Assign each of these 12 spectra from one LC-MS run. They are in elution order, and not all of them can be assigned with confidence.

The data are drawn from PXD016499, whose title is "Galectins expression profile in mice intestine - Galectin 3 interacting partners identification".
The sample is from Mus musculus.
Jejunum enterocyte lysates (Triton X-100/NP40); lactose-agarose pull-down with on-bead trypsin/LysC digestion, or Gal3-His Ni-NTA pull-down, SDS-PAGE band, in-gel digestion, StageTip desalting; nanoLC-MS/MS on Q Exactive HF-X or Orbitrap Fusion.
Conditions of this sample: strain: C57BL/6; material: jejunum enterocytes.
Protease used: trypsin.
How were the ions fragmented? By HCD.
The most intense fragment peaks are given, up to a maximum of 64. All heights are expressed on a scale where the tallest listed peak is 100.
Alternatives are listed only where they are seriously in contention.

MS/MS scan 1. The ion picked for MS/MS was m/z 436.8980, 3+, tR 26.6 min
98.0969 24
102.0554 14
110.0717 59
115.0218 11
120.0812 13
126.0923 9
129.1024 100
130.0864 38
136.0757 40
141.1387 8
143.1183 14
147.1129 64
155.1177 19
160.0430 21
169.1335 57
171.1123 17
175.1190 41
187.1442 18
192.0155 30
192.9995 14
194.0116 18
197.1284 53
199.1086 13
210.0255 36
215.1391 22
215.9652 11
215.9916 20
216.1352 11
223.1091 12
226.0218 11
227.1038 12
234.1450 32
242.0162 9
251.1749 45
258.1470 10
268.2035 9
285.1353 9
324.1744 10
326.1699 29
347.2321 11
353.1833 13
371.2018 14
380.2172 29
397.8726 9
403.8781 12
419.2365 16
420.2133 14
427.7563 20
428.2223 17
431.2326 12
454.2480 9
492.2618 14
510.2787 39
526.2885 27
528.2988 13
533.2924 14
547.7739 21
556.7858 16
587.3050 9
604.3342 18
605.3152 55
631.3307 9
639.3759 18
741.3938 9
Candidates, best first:
* (+26.02)-VAEIEHAEKEK (tentative, 55%)
Neutral mass: 1307.672 Da
Peak labels: a(1) 98.0969, E immonium 102.0554, H immonium 110.0717, b(1) 126.0923, y(1)-H2O 129.1024, y(1)-NH3 130.0864, y(1) 147.1129, a(2) 169.1335, b(2) 197.1284, y(2)-H2O 258.1470, b(3) 326.1699, b(6)++ 353.1833, y(6)++ 371.2018, y(8)++ 492.2618, y(4) 533.2924, y(9)-H2O++ 547.7739, y(9)++ 556.7858, y(5)-NH3 587.3050, y(5) 604.3342, y(6) 741.3938

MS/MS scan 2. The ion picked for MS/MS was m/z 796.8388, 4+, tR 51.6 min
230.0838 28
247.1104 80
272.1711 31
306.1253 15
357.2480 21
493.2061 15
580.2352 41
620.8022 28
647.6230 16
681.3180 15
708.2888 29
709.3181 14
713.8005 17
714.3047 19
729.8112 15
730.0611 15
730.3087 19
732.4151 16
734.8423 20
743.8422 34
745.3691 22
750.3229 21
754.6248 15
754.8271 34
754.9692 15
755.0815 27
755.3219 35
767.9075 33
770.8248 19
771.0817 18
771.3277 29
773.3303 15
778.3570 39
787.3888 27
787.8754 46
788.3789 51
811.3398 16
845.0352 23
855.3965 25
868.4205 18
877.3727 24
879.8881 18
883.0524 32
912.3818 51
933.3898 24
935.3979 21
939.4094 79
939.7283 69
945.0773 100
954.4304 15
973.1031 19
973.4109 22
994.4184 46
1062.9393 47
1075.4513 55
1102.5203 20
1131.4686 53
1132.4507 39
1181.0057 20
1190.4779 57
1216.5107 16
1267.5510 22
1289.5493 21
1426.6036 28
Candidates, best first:
* VM(+15.99)WNTAVH(+57.02)SEFMHDHVDYGFQSC(+57.02)EGK (speculative, 10%)
* VM(+15.99)WNTAVHSEFMH(+57.02)DHVDYGFQSC(+57.02)EGK (speculative, 10%)
* VM(+15.99)WNTAVHSEFM(+57.02)HDHVDYGFQSC(+57.02)EGK (speculative, 5%)
* VM(+15.99)WNTAVHSE(+57.02)FMHDHVDYGFQSC(+57.02)EGK (speculative, 5%)
Neutral mass: 3183.326 Da
Peak labels for the leading candidate: b(2) 247.1104, y(4) 493.2061, y(5) 580.2352, y(6) 708.2888, y(12)++ 713.8005, y(12)++ isotope 714.3047, y(13)++ 771.3277, b(14)++ 879.8881, y(8) 912.3818, b(15)-H2O++ 939.4094, b(24)+++ 994.4184, y(9) 1075.4513, y(10) 1190.4779, y(11) 1289.5493, y(12) 1426.6036

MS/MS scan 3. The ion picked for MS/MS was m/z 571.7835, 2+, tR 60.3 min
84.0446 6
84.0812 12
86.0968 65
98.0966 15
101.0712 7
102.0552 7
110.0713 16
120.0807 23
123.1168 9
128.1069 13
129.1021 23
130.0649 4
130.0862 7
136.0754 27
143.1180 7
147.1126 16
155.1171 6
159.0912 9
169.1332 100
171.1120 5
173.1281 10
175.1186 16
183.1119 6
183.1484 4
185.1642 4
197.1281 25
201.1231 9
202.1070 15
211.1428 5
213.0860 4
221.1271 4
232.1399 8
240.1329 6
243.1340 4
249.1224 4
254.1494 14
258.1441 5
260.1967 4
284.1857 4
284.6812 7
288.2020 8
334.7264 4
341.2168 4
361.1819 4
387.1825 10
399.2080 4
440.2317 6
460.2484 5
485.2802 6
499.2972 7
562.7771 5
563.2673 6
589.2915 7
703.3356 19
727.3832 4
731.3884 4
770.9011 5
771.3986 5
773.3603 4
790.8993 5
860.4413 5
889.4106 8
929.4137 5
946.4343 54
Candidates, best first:
* (+26.02)-AVGWNEVEGR (fair, 80%)
Neutral mass: 1141.552 Da
Peak labels: E-H2O immonium 84.0446, E immonium 102.0552, W immonium 159.0912, a(2) 169.1332, y(1) 175.1186, b(2) 197.1281, y(2) 232.1399, b(3) 254.1494, y(3) 361.1819, b(4) 440.2317, y(4) 460.2484, p-H2O++ 562.7771, p-NH3++ 563.2673, y(5) 589.2915, y(6) 703.3356, y(7) 889.4106, y(8)-NH3 929.4137, y(8) 946.4343

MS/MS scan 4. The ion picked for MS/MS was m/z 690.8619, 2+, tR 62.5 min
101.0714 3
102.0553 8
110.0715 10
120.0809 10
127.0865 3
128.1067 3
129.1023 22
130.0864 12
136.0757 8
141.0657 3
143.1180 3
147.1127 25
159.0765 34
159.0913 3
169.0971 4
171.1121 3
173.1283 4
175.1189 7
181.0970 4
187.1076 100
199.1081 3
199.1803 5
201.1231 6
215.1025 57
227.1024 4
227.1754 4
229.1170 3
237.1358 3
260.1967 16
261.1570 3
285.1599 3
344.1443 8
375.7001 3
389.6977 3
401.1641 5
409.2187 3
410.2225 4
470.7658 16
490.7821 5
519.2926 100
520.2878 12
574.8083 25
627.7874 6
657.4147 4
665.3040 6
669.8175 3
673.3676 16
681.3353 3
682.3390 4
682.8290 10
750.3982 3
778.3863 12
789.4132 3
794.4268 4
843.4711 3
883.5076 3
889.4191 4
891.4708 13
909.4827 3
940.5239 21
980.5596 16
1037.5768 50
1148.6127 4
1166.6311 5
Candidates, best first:
* DVEPPE(+57.02)HFILK (tentative, 60%)
* DVEPPEH(+57.02)FILK (speculative, 15%)
Neutral mass: 1379.709 Da
Peak labels for the leading candidate: E immonium 102.0553, H immonium 110.0715, F immonium 120.0809, y(1)-H2O 129.1023, y(1)-NH3 130.0864, y(1) 147.1127, a(2) 187.1076, int EP-CO 199.1081, int IL-CO 199.1803, int VE-CO 201.1231, b(2) 215.1025, int EP 227.1024, int IL 227.1754, int VE 229.1170, y(2) 260.1967, int FI 261.1570, b(3) 344.1443, y(7)++ 470.7658, y(8)++ 519.2926, y(9)-H2O++ 574.8083, int PPE(+57.02)HF 665.3040, int PE(+57.02)HFI 681.3353, int PPE(+57.02)HFI 778.3863, y(6) 843.4711, y(7) 940.5239, y(8) 1037.5768, y(9)-H2O 1148.6127

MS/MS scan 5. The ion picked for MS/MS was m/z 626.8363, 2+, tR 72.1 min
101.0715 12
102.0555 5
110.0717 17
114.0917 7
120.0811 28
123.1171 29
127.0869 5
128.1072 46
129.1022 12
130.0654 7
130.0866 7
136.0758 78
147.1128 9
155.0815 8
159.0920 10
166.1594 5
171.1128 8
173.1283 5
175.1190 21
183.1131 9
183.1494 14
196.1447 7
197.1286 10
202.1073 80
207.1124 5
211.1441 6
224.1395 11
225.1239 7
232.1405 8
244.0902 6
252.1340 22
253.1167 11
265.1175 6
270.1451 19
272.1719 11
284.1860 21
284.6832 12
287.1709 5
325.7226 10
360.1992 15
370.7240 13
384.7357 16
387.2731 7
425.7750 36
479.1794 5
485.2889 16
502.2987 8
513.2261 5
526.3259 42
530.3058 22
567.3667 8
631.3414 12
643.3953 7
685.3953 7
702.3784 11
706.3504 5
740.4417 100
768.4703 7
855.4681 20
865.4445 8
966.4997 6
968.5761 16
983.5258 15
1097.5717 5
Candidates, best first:
* (+42.01)-INQDPLGIQGR (fair, 80%)
Neutral mass: 1251.658 Da
Peak labels: Q immonium 101.0715, a(1) 128.1072, y(1) 175.1190, y(2) 232.1405, b(2)-H2O 252.1340, b(2)-NH3 253.1167, b(2) 270.1451, y(3) 360.1992, y(7)++ 370.7240, b(4) 513.2261, y(5) 530.3058, y(6) 643.3953, y(7) 740.4417, y(8) 855.4681, y(9)-NH3 966.4997, y(9) 983.5258, y(10) 1097.5717

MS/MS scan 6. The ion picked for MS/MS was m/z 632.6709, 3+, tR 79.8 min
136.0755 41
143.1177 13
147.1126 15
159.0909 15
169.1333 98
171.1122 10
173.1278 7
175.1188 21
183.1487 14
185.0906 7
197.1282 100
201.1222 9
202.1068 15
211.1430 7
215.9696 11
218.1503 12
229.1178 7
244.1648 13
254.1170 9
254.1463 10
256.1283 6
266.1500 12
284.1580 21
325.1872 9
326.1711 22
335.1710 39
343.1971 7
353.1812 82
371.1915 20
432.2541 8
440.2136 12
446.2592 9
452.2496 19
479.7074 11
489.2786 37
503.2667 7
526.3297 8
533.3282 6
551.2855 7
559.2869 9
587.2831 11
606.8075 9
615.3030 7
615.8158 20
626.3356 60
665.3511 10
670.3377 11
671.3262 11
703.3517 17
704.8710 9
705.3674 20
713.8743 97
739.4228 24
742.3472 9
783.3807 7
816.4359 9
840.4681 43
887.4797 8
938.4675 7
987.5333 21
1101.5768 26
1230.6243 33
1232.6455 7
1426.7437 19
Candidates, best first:
* (+26.02)-VASSVPVENFTIHGGLSR (good, 85%)
Mods: an acetaldehyde adduct on the N-terminus
Precursor mass error: +0.4 ppm
Neutral mass: 1894.991 Da
Residues the ladder does not order: V1-A2, G15-S17
Peak labels: int GL-CO 143.1177, a(2) 169.1333, int GL 171.1122, int LS-CO 173.1278, y(1) 175.1188, b(2) 197.1282, int LS 201.1222, int VE 229.1178, b(3)-H2O 266.1500, b(3) 284.1580, int PVE 326.1711, a(4) 343.1971, b(4)-H2O 353.1812, b(4) 371.1915, y(4) 432.2541, int PVEN 440.2136, b(5)-H2O 452.2496, y(5) 489.2786, y(10)++ 551.2855, int PVENF 587.2831, y(11)-H2O++ 606.8075, y(11)++ 615.8158, y(6) 626.3356, y(12)++ 665.3511, y(13)-H2O++ 704.8710, y(13)-NH3++ 705.3674, y(13)++ 713.8743, y(7) 739.4228, y(8) 840.4681, y(9) 987.5333, y(10) 1101.5768, y(11) 1230.6243, y(13) 1426.7437

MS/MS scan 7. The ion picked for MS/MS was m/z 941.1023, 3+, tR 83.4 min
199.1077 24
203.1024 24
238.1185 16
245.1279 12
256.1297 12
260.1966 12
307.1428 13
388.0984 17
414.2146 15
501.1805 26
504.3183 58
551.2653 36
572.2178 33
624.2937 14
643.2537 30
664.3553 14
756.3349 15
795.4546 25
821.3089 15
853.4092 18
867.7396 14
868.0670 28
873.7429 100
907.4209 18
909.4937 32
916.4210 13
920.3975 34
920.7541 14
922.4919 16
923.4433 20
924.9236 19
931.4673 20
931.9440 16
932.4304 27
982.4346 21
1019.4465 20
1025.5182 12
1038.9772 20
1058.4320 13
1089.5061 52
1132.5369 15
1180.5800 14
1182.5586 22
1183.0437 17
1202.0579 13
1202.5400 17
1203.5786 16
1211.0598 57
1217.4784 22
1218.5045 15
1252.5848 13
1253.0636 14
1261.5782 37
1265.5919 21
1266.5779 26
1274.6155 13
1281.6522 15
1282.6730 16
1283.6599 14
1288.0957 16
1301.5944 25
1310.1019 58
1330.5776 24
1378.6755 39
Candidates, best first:
* TTPTGWTLDQC(+57.02)IQTGVDNPGHPFIK with a calcium ion in place of two protons (+37.947 Da); the site is not settled (good, 90%)
Neutral mass: 2820.285 Da
Peak labels: b(2) 203.1024, int PTG-H2O 238.1185, int PTG 256.1297, y(2) 260.1966, y(4) 504.3183, y(7) 795.4546, y(23)+++ 873.7429, y(24)+++ 907.4209, y(8) 909.4937, y(16)++ 924.9236, y(17)++ 982.4346, y(18)++ 1038.9772, y(19)++ 1089.5061, y(21)-H2O++ 1202.0579, y(21)-NH3++ 1202.5400, y(21)++ 1211.0598, y(22)-NH3++ 1253.0636, y(22)++ 1261.5782, y(12)-H2O 1301.5944, y(23)++ 1310.1019

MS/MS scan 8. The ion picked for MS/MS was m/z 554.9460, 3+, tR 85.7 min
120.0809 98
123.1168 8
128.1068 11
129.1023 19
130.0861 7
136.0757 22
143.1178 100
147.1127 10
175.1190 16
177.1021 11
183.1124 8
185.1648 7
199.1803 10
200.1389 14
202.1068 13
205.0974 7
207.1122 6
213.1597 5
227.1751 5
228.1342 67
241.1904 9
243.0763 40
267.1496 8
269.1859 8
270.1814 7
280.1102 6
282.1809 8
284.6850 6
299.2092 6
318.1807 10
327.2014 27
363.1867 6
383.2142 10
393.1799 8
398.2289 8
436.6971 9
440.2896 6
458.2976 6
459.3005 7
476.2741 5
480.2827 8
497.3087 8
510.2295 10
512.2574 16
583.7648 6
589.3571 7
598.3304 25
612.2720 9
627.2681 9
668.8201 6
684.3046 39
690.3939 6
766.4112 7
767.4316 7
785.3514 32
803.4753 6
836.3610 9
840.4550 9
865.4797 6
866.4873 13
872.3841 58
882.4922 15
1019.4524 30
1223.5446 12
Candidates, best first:
* (+57.02)-LGVLGFFSTGDEHAR (fair, 70%)
Neutral mass: 1661.816 Da
Peak labels: F immonium 120.0809, a(1) 143.1178, y(1) 175.1190, int GF-CO 177.1021, int VL-CO 185.1648, a(2) 200.1389, int GF 205.0974, int VL 213.1597, b(2) 228.1342, int GVL 270.1814, a(3) 299.2092, int LGF 318.1807, b(3) 327.2014, y(3) 383.2142, y(7)++ 393.1799, y(8)++ 436.6971, b(4) 440.2896, b(5) 497.3087, y(9)++ 510.2295, y(4) 512.2574, y(10)++ 583.7648, y(11)++ 612.2720, y(12)++ 668.8201, y(6) 684.3046, y(7) 785.3514, y(8) 872.3841, y(9) 1019.4524, y(11) 1223.5446

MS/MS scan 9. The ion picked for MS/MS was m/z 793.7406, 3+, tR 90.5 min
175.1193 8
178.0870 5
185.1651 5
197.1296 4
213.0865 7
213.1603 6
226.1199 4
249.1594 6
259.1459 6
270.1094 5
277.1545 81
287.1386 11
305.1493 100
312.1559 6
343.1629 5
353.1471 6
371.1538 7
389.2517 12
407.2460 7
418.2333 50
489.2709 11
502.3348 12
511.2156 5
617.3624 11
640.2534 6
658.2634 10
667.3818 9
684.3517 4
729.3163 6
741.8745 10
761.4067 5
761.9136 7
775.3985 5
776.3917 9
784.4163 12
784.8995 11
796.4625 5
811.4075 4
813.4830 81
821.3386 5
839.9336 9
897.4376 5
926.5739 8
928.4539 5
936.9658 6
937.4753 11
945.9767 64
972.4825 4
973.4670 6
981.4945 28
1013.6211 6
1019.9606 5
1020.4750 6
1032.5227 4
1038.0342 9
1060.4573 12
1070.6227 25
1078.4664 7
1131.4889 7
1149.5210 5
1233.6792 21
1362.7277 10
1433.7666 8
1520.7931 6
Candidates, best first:
* (+42.01)-VYLAPDGTSAEYGSIPVDINKK (good, 85%)
Mods: acetylation on the N-terminus
Precursor mass error: -0.2 ppm
Neutral mass: 2378.200 Da
Residues the ladder does not order: V1-Y2, P5-D6, G7-T8, G13-S14, P16-V17, N20-K22
Peak labels: int PV 197.1296, int PD 213.0865, int PDG 270.1094, a(2) 277.1545, b(2)-H2O 287.1386, b(2) 305.1493, int PVD 312.1559, int DIN 343.1629, int PDGT 371.1538, y(3) 389.2517, y(7)++ 407.2460, b(3) 418.2333, b(4) 489.2709, y(4) 502.3348, y(5) 617.3624, int PVDINK 667.3818, y(7)-NH3 796.4625, y(7) 813.4830, y(16)++ 839.9336, y(8) 926.5739, y(18)-H2O++ 936.9658, y(18)-H2O++ isotope 937.4753, y(18)++ 945.9767, y(19)-H2O++ 972.4825, y(19)++ 981.4945, y(20)++ 1038.0342, y(10) 1070.6227, y(11) 1233.6792, y(12) 1362.7277, y(13) 1433.7666, y(14) 1520.7931

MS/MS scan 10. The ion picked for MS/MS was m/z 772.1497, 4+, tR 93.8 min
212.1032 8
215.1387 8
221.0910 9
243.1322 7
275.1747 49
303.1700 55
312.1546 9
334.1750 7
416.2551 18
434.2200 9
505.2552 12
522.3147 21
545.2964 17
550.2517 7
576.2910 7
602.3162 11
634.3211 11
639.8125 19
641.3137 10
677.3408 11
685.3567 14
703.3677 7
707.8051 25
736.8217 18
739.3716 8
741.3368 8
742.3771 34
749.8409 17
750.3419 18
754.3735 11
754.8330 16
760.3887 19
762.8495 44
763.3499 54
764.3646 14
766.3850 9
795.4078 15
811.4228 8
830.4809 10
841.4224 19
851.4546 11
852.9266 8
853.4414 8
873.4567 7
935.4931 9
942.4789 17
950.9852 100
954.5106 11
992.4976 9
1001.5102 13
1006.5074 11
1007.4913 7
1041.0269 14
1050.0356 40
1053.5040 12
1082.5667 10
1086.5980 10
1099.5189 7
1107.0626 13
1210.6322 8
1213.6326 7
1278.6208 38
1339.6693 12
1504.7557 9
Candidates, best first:
* (+26.02)-LYLEGTGINPTPVDLHEQQLSLNQHSR (good, 90%)
Mods: an acetaldehyde adduct on the N-terminus
Precursor mass error: +2.2 ppm
Neutral mass: 3084.570 Da
Residues the ladder does not order: L1-Y2, P12-V13, L15-H16, S21-L22, N23-R27
Peak labels: int NP 212.1032, int LE-CO 215.1387, int LE 243.1322, a(2) 275.1747, b(2) 303.1700, y(5)-H2O++ 312.1546, b(3) 416.2551, b(4) 545.2964, b(5) 602.3162, y(16)+++ 634.3211, y(5) 641.3137, b(6)-H2O 685.3567, b(6) 703.3677, b(7)-H2O 742.3771, b(7) 760.3887, y(13)++ 795.4078, y(7) 841.4224, y(14)++ 852.9266, b(8) 873.4567, y(16)-NH3++ 942.4789, y(16)++ 950.9852, y(8) 954.5106, y(17)-H2O++ 992.4976, y(17)++ 1001.5102, y(18)-H2O++ 1041.0269, y(18)++ 1050.0356, y(9) 1082.5667, y(19)++ 1107.0626, y(10) 1210.6322, y(11) 1339.6693

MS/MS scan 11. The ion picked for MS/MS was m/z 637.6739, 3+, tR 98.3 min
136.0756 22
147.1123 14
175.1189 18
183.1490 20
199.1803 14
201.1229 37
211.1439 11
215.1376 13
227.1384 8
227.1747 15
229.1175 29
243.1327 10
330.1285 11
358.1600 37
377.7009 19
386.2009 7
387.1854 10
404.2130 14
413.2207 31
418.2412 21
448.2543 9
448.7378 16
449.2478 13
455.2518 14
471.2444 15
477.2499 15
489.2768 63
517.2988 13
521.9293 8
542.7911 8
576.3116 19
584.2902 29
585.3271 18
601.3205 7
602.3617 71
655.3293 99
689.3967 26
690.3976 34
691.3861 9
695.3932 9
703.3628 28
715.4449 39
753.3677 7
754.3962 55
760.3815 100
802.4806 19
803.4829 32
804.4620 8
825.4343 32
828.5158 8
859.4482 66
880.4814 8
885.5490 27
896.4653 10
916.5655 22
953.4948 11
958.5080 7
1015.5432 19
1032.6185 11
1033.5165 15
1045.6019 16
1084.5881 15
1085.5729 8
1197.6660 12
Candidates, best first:
* (+26.02)-LSVEEAVAAGVVGGEIQEK (fair, 70%)
Neutral mass: 1910.000 Da
Peak labels: y(1) 147.1123, b(2) 227.1384, int EEA 330.1285, int VEE 358.1600, y(3)-H2O 386.2009, y(3)-NH3 387.1854, y(3) 404.2130, b(4) 455.2518, y(9)-NH3++ 471.2444, y(4) 517.2988, b(5) 584.2902, b(6) 655.3293, y(6) 703.3628, b(7) 754.3962, y(7) 760.3815, b(8) 825.4343, y(8) 859.4482, b(9) 896.4653, b(10) 953.4948, y(9) 958.5080, y(10) 1015.5432

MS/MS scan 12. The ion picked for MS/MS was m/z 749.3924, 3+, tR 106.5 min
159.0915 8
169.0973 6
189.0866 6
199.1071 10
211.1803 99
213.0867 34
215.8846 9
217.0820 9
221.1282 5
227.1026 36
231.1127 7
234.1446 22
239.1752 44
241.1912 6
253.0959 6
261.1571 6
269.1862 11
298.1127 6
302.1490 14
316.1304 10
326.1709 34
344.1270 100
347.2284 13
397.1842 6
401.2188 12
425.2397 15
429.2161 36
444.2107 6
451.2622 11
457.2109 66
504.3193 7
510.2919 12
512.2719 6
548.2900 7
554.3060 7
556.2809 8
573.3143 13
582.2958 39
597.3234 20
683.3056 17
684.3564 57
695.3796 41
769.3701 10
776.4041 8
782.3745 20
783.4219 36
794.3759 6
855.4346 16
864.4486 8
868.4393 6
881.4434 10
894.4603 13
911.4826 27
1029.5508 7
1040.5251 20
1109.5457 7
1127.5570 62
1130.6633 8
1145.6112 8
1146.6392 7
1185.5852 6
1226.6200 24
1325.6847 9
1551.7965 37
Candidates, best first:
* (+26.02)-LVPDMIPEVVSEQVSSYLSK (good, 85%)
Mods: an acetaldehyde adduct on the N-terminus
Precursor mass error: +0.1 ppm
Neutral mass: 2245.155 Da
Residues the ladder does not order: L1-V2, P3-M5, P7-E8, S19-K20
Peak labels: int SE-CO 189.0866, int PE-CO 199.1071, a(2) 211.1803, int PD 213.0867, int SE 217.0820, int PE 227.1026, y(2) 234.1446, b(2) 239.1752, int PEV 326.1709, int PDM 344.1270, y(3) 347.2284, int PEVV 425.2397, int VSEQ 444.2107, int PDMI 457.2109, y(4) 510.2919, int PEVVS 512.2719, b(5) 582.2958, y(5) 597.3234, int PDMIPE 683.3056, y(6) 684.3564, b(6) 695.3796, y(14)++ 776.4041, y(7) 783.4219, y(8)-NH3 894.4603, y(8) 911.4826, y(9) 1040.5251, y(10)-H2O 1109.5457, y(10) 1127.5570, y(11) 1226.6200, y(12) 1325.6847, y(14) 1551.7965